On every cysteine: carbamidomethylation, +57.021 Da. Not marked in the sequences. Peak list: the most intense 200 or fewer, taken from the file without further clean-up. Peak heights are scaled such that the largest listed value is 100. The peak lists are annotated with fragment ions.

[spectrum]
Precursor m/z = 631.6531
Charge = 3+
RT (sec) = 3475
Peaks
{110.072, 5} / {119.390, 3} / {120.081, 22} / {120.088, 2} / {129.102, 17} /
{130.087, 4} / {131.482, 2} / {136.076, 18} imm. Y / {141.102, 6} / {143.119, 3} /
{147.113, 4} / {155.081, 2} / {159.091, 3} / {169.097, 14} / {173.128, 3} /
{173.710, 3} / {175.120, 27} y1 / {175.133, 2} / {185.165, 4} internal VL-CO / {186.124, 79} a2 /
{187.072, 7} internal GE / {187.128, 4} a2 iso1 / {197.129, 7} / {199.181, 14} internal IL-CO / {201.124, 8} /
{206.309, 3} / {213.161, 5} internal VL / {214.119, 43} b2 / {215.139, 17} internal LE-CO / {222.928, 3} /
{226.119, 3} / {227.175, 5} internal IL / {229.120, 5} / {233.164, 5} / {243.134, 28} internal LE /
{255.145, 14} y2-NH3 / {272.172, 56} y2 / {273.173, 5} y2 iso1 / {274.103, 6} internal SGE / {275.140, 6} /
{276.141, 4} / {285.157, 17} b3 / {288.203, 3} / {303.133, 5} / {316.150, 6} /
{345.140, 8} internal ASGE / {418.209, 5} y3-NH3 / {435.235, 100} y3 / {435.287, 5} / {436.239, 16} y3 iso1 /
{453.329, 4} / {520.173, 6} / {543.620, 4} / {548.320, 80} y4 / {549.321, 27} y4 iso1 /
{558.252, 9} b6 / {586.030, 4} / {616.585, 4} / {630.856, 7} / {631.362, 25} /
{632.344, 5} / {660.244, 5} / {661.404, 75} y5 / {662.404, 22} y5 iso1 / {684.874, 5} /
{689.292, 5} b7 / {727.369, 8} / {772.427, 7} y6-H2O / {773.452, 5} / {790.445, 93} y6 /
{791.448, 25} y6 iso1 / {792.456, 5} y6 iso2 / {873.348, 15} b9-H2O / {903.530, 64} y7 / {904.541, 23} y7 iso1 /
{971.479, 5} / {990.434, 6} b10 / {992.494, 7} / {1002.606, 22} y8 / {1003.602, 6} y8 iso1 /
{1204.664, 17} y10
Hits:
- NVASGEMN[Deamidated]SVLEILYPR - 0.99
PTMs: deamidation on N8 | Molecular formula: C82H133N21O28S | Theoretical neutral mass: 1891.9350 Da | Precursor error: +1.3 ppm | Cleavages seen: 12 of 16 | Organism: Homo sapiens | Observed mass: 1891.937 Da | Residues whose order the peaks leave open: N1-V2, S4-E6, N8-S9

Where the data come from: The analysed material came from Homo sapiens. Proteolytic enzyme: trypsin. The experiment used HCD for fragmentation.